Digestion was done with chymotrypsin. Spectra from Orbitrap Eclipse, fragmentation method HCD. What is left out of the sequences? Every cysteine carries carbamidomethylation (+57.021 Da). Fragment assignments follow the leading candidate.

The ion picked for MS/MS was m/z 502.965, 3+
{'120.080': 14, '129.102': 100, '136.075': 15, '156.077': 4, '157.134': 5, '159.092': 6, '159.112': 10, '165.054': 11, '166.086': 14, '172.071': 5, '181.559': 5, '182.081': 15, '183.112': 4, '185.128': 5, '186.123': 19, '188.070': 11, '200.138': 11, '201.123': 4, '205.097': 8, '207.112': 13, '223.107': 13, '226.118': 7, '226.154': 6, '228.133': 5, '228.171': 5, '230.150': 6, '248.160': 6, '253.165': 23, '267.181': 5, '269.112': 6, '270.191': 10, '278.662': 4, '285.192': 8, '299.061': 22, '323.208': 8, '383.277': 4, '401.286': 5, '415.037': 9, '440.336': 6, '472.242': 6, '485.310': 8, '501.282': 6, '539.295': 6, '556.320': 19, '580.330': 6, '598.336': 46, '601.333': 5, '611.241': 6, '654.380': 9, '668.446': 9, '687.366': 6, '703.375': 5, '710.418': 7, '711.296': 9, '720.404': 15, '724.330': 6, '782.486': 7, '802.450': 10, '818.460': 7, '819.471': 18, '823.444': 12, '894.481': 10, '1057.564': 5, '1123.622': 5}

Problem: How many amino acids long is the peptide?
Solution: Its length is 14 residues.

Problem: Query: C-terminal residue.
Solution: Tryptophan, symbol W.

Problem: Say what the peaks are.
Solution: 205.097 (y1); 501.282 (y4); 598.336 (y5); 823.444 (y7); 894.481 (y8); 1123.622 (y10); 654.380 (y12^2); 200.138 (b2); 485.310 (b5); 183.112 (b2-NH3); 253.165 (b3-H2O); 323.208 (int. PPK); 159.092 (W immonium)

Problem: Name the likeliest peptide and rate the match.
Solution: AKAITKAPQPPKAW
ID confidence: 99%

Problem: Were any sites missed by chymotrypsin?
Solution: No missed sites.

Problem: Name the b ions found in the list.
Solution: b2 and b5.

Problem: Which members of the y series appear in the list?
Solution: y1, y4, y5, y7, y8, y10 and y12.